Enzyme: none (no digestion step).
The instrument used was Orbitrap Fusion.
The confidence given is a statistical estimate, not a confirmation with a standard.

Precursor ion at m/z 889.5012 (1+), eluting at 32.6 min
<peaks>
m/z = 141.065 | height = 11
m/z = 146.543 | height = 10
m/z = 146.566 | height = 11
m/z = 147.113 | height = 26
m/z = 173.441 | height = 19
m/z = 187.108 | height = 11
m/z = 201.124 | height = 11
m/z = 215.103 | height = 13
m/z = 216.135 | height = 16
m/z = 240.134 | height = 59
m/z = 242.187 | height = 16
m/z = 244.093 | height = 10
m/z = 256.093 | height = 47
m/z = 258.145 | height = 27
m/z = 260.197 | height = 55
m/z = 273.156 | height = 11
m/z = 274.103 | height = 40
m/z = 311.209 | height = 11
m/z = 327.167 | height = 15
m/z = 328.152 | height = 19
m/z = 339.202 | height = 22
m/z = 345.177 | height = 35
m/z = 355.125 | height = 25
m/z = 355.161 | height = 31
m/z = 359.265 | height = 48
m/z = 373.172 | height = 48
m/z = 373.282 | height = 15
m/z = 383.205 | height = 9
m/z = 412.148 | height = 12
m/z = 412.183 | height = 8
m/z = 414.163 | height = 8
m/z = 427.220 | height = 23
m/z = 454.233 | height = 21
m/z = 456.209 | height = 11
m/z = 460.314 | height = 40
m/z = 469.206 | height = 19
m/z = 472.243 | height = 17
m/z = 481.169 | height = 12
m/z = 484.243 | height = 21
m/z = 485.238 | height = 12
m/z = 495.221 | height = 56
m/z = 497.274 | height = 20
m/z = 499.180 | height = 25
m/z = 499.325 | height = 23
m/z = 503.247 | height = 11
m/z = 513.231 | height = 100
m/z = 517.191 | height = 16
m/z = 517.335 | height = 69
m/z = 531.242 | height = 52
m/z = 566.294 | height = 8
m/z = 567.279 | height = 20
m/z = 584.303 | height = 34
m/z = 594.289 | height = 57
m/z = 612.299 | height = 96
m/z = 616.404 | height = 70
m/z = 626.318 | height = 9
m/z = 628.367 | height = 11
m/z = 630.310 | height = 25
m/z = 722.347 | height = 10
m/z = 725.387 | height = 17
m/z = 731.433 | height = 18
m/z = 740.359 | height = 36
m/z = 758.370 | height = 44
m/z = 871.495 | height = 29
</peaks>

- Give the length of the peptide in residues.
  9 residues long.

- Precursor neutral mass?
  Applying (m/z − 1.00728) × 1 yields 888.494 Da.

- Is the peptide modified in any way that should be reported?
  No, none.

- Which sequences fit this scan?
  GTDVGTVLK - 0.99

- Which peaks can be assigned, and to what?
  {"147.113": "y1", "187.108": "DV-CO internal", "201.124": "TV internal", "215.103": "DV internal", "240.134": "VGT-H2O internal", "242.187": "y2-H2O", "258.145": "VGT internal", "260.197": "y2", "274.103": "b3", "345.177": "a4", "355.161": "b4-H2O", "359.265": "y3", "373.172": "b4", "412.183": "b5-H2O", "460.314": "y4", "499.325": "y5-H2O", "503.247": "a6", "513.231": "b6-H2O", "517.335": "y5", "531.242": "b6", "612.299": "b7-H2O", "616.404": "y6", "630.310": "b7", "725.387": "b8-H2O", "731.433": "y7", "871.495": "prec-H2O"}

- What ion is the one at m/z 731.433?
  m/z 731.433: y7, the last 7 residues (DVGTVLK), charge 1+.

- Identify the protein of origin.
  Semaphorin-3A (SEMA3A, Q14563), residues 452 to 460 (other genes whose proteins hold it: 1).